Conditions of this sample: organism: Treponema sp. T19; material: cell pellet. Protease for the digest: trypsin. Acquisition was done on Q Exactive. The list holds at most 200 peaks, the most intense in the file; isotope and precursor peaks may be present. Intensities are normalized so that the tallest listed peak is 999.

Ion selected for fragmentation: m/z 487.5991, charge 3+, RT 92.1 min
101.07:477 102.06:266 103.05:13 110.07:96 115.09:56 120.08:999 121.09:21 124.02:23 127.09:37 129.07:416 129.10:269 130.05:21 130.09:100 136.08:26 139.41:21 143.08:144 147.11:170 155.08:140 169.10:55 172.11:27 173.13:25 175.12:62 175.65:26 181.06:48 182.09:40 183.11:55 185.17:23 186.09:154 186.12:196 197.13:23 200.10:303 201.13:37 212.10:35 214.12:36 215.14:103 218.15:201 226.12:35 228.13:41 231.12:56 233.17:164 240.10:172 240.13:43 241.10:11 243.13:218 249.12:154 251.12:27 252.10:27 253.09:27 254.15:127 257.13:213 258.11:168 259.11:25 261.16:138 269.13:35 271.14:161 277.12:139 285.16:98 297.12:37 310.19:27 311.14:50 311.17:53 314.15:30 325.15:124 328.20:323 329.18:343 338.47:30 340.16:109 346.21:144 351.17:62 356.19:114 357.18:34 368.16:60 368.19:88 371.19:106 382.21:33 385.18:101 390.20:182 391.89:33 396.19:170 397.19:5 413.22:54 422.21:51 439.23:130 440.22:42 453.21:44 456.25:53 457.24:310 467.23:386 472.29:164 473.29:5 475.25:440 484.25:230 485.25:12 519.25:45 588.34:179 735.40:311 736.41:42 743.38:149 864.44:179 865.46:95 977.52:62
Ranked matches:
#1 GAAANVIEFLEQAK (0.99)
Modified residues: none
Chemical formula: C65H105N17O21
Mass error: +5.7 ppm
Cleavages seen: 12 of 13
Ions assigned:
101.07  a2
102.06  imm(E)
115.09  internal AA-CO
120.08  imm(F)
121.09  imm(F) M+1
129.07  b2
129.10  y1-H2O
130.09  y1-NH3
143.08  internal AA
147.11  y1
172.11  a3
182.09  b3-H2O
186.09  internal AN
186.12  internal NV-CO
200.10  b3
201.13  y2-NH3
214.12  internal NV
215.14  internal IE-CO
218.15  y2
233.17  internal FL-CO
240.10  internal EQ-H2O
241.10  internal EQ-H2O M+1
243.13  internal IE
249.12  internal EF-CO
257.13  internal AAN
258.11  internal EQ
259.11  internal EQ M+1
261.16  internal FL
271.14  b4
277.12  internal EF
285.16  internal ANV
328.20  y3-H2O
329.18  y3-NH3
346.21  y3
356.19  internal AANV
368.16  b5-NH3
371.19  internal LEQ
385.18  b5
390.20  internal IEF
456.25  a6
457.24  y4-H2O
467.23  b6-NH3
475.25  y4
484.25  b6
485.25  b6 M+1
519.25  internal EFLE
588.34  y5
735.40  y6
736.41  y6 M+1
864.44  y7
977.52  y8